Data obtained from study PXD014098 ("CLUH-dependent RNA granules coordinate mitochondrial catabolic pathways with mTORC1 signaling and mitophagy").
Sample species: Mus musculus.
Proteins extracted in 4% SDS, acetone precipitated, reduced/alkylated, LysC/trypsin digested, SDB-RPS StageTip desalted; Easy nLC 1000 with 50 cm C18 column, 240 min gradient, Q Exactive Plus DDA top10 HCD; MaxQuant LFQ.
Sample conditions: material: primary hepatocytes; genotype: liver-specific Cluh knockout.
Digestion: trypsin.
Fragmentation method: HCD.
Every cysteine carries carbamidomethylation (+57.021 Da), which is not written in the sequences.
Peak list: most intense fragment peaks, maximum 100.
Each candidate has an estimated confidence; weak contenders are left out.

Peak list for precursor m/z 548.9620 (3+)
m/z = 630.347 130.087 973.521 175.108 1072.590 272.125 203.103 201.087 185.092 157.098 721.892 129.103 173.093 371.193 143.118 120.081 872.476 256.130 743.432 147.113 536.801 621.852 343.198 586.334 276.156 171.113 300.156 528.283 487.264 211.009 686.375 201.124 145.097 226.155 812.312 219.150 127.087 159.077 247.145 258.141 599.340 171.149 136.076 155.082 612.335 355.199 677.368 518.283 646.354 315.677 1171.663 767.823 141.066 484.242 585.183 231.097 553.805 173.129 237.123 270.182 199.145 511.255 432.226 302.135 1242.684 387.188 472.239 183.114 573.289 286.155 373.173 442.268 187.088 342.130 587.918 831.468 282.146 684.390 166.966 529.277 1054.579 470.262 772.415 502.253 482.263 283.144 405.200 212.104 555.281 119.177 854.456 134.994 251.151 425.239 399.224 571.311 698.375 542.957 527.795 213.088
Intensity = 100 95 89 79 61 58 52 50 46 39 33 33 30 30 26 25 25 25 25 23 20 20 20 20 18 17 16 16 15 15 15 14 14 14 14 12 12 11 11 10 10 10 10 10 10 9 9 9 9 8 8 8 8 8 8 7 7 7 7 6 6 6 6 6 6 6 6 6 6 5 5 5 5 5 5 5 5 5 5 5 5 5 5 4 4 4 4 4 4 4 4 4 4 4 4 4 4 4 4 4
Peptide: TTAEAVVTEIPKEEK
ID confidence: confident
Also possible: nothing close
Chemical formula: C71H121N17O27 | From protein: 60 kDa heat shock protein, mitochondrial (Hspd1, P63038) | Protein's organism: Mus musculus | Neutral mass: 1643.864 Da | Cleavage: one end was not made by the enzyme
Assigned peaks:
y1 147.113
y2 276.156
y3 405.200
y5 630.347
y5²⁺ 315.677
y6 743.432
y7 872.476
y8 973.521
y8²⁺ 487.264
y9 1072.590
y9²⁺ 536.801
y10 1171.663
y10²⁺ 586.334
y11²⁺ 621.852
y12²⁺ 686.375
y13²⁺ 721.892
y14²⁺ 772.415
b2 203.103
b6 573.289
y1-H2O 129.103
y1-NH3 130.087
y3-H2O 387.188
y5-H2O 612.335
y7-H2O 854.456
y9-H2O 1054.579
y9-H2O²⁺ 527.795
y9-NH3²⁺ 528.283
y12-H2O²⁺ 677.368
b2-H2O 185.092
b3-H2O 256.130
b6-H2O 555.281
a2 175.108
precursor-H2O³⁺ 542.957
internal-AV-CO 143.118
internal-TA-CO 145.097
internal-TA-H2O 155.082
internal-AV 171.113
internal-VV-CO 171.149
internal-TA 173.093
internal-VT-CO 173.129
internal-VT-H2O 183.114
internal-VV 199.145
internal-AE 201.087
internal-VT 201.124
internal-TE-H2O 213.088
internal-PK 226.155
internal-TE 231.097
internal-AVV 270.182
internal-AEA 272.125
internal-EAV-H2O 282.146
internal-EAV 300.156
internal-TAE 302.135
internal-PKE 355.199
internal-AEAV 371.193
internal-TAEA 373.173
internal-EAVV 399.224
internal-PKEE 484.242